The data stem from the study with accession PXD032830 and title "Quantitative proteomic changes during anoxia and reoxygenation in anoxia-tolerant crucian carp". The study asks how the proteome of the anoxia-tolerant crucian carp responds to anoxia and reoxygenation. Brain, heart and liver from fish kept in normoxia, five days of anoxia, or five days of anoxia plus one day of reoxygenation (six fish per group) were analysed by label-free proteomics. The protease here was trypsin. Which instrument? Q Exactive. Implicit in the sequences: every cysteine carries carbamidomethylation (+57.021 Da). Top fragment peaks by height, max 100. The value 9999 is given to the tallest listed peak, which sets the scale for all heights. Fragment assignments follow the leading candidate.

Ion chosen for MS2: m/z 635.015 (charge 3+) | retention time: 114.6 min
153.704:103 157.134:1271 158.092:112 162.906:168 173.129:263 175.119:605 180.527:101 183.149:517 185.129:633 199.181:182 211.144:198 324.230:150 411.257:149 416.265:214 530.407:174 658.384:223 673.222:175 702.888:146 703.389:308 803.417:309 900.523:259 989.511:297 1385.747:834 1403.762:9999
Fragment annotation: 175.119 = y1+, 416.265 = y3+, 658.384 = y5+, 900.523 = y7+, 1403.762 = y11+, 803.417 = y13++, 185.129 = b2+, 158.092 = y1-NH3+, 1385.747 = y11-H2O+, 157.134 = a2+
Candidate: ALLSDPSYRELLEQLR
Confidence: strong, 90%
Modifications: none
Molecular formula: C84H139N23O27
Theoretical neutral mass: 1902.0211 Da
Observed mass: 1902.023 Da
Stretches of unproven order: A1-L2, S4-D5, P6-R9, E10-L11, L12-E13, Q14-L15